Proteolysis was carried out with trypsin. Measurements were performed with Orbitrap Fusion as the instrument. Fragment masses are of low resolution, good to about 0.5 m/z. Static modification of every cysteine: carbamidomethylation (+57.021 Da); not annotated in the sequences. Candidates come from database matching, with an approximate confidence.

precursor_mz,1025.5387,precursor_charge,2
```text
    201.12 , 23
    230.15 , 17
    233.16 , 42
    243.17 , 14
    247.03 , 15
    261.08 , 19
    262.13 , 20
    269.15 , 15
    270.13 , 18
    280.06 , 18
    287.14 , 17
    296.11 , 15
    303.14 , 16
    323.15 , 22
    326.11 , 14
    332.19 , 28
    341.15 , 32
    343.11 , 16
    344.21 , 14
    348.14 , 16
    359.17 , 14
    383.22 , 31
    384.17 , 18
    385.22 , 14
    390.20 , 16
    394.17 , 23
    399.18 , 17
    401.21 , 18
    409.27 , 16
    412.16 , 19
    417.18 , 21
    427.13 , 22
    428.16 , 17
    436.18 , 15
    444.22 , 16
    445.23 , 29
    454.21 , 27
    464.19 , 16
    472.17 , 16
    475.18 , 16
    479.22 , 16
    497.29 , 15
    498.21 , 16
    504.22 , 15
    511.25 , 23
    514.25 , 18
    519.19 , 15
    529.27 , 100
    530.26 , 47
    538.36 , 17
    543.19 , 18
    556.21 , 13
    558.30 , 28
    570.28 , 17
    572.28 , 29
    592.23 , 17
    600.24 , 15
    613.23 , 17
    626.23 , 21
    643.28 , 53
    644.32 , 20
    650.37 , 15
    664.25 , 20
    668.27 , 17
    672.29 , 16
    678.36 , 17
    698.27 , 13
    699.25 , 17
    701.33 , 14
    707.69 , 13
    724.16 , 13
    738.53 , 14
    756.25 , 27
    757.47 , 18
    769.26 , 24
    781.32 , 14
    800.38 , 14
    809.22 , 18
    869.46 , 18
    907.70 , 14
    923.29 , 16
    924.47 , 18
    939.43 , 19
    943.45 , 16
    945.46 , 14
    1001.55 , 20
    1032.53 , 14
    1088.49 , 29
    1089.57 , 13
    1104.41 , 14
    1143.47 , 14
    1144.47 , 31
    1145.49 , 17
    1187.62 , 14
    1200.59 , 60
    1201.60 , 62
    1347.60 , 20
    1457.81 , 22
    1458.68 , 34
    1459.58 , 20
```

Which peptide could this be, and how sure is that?
LSLSAACFPAYIINPGIDK (99%)

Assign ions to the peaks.
b2 = 201.12 | y2 = 262.13 | b3-H2O = 296.11 | b4-H2O = 383.22 | b4 = 401.21 | a5 = 444.22 | b5-H2O = 454.21 | b5 = 472.17 | y5-H2O = 511.25 | y5 = 529.27 | y5+i = 530.26 | b6 = 543.19 | y6-NH3 = 626.23 | y6 = 643.28 | y6+i = 644.32 | y7 = 756.25 | y8 = 869.46 | y9 = 1032.53 | y11 = 1200.59 | y12 = 1347.60

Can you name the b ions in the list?
b2, b4, b5 and b6.